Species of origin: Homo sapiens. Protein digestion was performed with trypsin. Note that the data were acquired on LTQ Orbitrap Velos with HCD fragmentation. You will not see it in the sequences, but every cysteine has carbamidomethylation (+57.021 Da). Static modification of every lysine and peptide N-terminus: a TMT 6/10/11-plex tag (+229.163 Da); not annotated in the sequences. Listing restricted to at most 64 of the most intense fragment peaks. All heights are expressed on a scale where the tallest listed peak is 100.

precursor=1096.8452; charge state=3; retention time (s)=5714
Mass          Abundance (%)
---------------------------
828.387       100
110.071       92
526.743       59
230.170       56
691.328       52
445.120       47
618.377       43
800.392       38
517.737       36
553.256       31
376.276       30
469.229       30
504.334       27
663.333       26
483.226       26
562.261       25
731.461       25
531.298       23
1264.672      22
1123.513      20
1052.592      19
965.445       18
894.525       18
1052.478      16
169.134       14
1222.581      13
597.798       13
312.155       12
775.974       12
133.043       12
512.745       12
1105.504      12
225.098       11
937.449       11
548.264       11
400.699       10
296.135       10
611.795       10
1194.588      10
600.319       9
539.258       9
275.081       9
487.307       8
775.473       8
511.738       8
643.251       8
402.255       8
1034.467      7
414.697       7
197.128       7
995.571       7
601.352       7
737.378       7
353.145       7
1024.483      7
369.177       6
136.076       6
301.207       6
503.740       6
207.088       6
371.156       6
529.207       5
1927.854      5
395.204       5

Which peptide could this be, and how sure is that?
ATECHHSAVPVDGCNCPDGTYLNQK
How sure: 99%
Could also be: -

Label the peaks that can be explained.
828.387 → b5
110.071 → imm. H
526.743 → b7++
230.170 → intact tag
691.328 → b4
618.377 → y3
800.392 → a5
517.737 → b7-H2O++
553.256 → b8-H2O++
376.276 → y1
504.334 → y2
663.333 → a4
483.226 → b6++
562.261 → b8++
731.461 → y4
531.298 → b3
1264.672 → y9
1123.513 → b8
1052.592 → y7
965.445 → b6
894.525 → y5
1052.478 → b7
169.134 → internal VP-CO
1222.581 → b9
312.155 → internal PVD
133.043 → imm. C(cam)
1105.504 → b8-H2O
225.098 → internal HS
937.449 → a6
296.135 → internal HSA
611.795 → b9++
1194.588 → a9
275.081 → internal CN
487.307 → y2-NH3
643.251 → internal PVDGCN
402.255 → b2
1034.467 → b7-H2O
414.697 → b5++
197.128 → internal VP
995.571 → y6
601.352 → y3-NH3
1024.483 → a7
369.177 → internal PVDG
136.076 → imm. Y
301.207 → b1
207.088 → internal HS-H2O
371.156 → internal PDGT
529.207 → internal PVDGC
395.204 → internal HSAV

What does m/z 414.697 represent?
m/z 414.697 represents b5++, namely the first 5 residues (ATECH), charge 2+.

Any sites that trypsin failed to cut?
No.

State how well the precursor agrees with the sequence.
Since the calculated m/z is 1096.8461, the error works out to -0.8 ppm.

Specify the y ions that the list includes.
y1, y2, y3, y4, y5, y6, y7 and y9.